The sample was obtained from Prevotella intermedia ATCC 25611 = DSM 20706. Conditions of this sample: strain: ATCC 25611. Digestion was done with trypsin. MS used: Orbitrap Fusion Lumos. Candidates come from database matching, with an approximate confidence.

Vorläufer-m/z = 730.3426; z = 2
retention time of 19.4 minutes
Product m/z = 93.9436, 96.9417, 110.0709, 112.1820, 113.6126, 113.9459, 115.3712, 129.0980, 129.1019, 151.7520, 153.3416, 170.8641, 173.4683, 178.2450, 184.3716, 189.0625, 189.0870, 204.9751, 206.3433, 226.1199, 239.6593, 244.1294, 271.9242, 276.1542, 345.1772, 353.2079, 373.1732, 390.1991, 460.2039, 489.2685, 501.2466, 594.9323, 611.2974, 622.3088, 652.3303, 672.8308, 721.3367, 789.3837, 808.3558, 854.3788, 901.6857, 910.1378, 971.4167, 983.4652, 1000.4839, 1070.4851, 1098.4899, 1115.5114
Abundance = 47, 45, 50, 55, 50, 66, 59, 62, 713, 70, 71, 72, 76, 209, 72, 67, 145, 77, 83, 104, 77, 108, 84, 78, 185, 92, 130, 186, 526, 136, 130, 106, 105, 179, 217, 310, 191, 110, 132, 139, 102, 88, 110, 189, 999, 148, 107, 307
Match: DTKDPNHYVNEK (0.99)
Monoisotopic mass: 1458.6739 Da
Matched intensity: 72%
Bond coverage: 9 of 11
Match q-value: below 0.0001
Order taken from the database: P5-N6, E11-K12
Peaks accounted for:
110.0709,immonium H
129.1019,y1-H2O
189.0870,a2
244.1294,internal-KD
276.1542,y2
345.1772,b3
373.1732,y3-NH3
390.1991,y3
460.2039,b4
489.2685,y4
611.2974,internal-PNHYV
622.3088,y10^2
652.3303,y5
672.8308,y11^2
721.3367,precursor-H2O^2
789.3837,y6
808.3558,b7
971.4167,b8
983.4652,y8-NH3
1000.4839,y8
1070.4851,b9
1098.4899,y9-NH3
1115.5114,y9